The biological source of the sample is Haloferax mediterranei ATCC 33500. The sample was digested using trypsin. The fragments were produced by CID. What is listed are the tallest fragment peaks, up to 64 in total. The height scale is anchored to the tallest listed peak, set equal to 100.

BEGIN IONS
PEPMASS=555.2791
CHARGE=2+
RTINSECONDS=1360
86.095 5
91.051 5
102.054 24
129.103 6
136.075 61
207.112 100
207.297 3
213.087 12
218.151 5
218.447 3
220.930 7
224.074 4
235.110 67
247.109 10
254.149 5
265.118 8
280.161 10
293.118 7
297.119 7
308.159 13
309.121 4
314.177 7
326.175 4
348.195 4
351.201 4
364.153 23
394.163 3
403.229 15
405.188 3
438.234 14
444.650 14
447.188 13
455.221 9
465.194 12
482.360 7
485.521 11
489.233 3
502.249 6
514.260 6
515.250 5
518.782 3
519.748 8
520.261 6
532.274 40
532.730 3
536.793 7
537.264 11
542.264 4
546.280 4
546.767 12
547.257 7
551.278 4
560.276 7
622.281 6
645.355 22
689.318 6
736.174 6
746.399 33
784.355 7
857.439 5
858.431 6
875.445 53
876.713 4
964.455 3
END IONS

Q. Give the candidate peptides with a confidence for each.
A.
1. AYETIEGQAK (0.99)

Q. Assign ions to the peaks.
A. Imm-L/I = 86.095; Imm-E = 102.054; y1-H2O = 129.103; Imm-Y = 136.075; a2 = 207.112; y2 = 218.151; b2 = 235.110; y6-H2O^2+ = 314.177; b3 = 364.153; internal-YET = 394.163; y4 = 403.229; y8^2+ = 438.234; b4-H2O = 447.188; b4 = 465.194; y5-H2O = 514.260; y5-NH3 = 515.250; y5 = 532.274; precursor-H2O^2+ = 546.280; precursor-NH3^2+ = 546.767; b5-H2O = 560.276; y6 = 645.355; b6-H2O = 689.318; y7 = 746.399; y8-H2O = 857.439; y8-NH3 = 858.431; y8 = 875.445